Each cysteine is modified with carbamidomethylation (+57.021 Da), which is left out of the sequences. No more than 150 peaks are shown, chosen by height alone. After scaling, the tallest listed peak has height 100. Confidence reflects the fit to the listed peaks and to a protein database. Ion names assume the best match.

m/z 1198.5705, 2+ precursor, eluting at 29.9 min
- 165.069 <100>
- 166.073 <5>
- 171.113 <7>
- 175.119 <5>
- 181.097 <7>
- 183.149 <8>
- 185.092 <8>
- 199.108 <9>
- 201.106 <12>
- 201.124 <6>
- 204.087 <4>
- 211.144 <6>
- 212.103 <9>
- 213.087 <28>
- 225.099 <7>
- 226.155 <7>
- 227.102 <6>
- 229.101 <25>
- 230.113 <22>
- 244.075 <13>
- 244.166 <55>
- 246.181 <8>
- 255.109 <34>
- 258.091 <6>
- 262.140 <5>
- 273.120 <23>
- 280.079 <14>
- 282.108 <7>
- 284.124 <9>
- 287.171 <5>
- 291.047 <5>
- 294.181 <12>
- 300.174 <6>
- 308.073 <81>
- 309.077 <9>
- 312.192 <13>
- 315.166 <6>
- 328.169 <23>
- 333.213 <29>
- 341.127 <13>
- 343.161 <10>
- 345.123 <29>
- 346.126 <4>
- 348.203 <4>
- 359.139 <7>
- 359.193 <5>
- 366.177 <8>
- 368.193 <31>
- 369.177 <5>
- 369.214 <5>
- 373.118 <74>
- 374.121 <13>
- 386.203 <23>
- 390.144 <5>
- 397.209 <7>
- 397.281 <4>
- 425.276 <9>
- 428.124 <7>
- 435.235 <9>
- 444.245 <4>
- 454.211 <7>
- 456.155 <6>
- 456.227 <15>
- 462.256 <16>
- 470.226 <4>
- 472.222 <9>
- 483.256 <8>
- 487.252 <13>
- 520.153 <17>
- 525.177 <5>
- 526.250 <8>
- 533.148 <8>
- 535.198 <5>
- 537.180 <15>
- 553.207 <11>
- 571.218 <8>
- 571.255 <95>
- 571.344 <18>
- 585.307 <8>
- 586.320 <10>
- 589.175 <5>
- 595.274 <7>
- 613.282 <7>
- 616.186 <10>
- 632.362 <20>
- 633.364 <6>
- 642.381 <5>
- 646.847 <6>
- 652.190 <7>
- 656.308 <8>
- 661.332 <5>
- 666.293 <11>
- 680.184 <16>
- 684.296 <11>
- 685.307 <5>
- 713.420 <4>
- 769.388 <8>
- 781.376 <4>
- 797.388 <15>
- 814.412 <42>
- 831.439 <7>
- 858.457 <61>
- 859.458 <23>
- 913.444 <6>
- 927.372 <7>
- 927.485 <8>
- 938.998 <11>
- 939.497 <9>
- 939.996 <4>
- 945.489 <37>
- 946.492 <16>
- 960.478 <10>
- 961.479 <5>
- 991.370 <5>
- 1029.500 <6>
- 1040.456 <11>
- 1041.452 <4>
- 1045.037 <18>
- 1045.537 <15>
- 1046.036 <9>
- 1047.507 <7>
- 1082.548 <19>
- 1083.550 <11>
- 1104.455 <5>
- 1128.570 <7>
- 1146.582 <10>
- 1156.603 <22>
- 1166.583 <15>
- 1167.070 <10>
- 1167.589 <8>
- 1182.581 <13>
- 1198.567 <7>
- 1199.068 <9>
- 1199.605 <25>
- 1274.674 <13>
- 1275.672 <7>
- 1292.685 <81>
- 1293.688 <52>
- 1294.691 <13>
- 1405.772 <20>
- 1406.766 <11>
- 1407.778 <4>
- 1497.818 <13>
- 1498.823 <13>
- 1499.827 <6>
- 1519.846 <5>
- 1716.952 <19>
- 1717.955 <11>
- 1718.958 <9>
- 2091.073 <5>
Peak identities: 244.08 b2-CH4SO; 246.18 y2; 280.08 a2; 284.12 int. PEG; 294.18 int. PTL-H2O; 308.07 b2; 309.08 b2 M+1; 312.19 int. PTL; 333.21 y3; 341.13 b3-CH4SO; 348.20 int. PLH; 359.14 int. CPT; 373.12 int. CPD; 374.12 int. CPD M+1; 397.21 int. PEGL; 425.28 int. PTLL; 435.24 int. PLHS; 444.25 y4-H2O; 456.16 b4-CH4SO; 462.26 y4; 472.22 int. CPTL; 520.15 b4; 526.25 int. PEGLE; 533.15 int. CPDC; 571.22 int. PDCPT; 613.28 int. PEGLES; 616.19 b5-CH4SO; 632.36 y6; 633.36 y6 M+1; 646.85 y12++; 652.19 a5; 661.33 int. PLHSPE; 680.18 b5; 858.46 y8; 859.46 y8 M+1; 927.37 b8-CH4SO; 927.49 y9-H2O; 939.00 y17++; 939.50 y17++ M+1; 940.00 y17++ M+2; 945.49 y9; 946.49 y9 M+1; 991.37 b8; 1040.46 b9-CH4SO; 1041.45 b9-CH4SO M+1; 1045.04 y19++; 1045.54 y19++ M+1; 1046.04 y19++ M+2; 1082.55 y10; 1083.55 y10 M+1; 1104.46 b9; 1198.57 prec++; 1199.07 prec++ M+1; 1274.67 y12-H2O; 1275.67 y12-H2O M+1; 1292.69 y12; 1293.69 y12 M+1; 1294.69 y12 M+2; 1405.77 y13; 1406.77 y13 M+1; 1407.78 y13 M+2; 1716.95 y16; 1717.96 y16 M+1; 1718.96 y16 M+2
Putative IDs: {"M[Oxidation]CPDCPTLLPLHSPEGLESVK": 0.99}
Modified residues: oxidation on M1 | Molecular formula: C102H166N26O34S3 | Calculated mass: 2395.1222 Da | Mass error: +1.8 ppm | Explained intensity: 47% | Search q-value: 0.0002 | Neutral mass: 2395.126 Da

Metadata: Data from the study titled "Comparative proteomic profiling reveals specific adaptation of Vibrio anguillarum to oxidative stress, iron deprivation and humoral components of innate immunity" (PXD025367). Cultures in LB with 2% salt (LBs20) at 25°C harvested at several OD600 values or grown in M9va with salmon serum; pellet and secretome separated, bead homogenization, TCA precipitation, trypsin digestion, nanoLC-MS/MS on Ultimate 3000 with Q Exactive. Sample conditions: organism: Vibrio anguillarum. Digest: trypsin. Spectra were acquired by HCD fragmentation; the instrument was Q Exactive.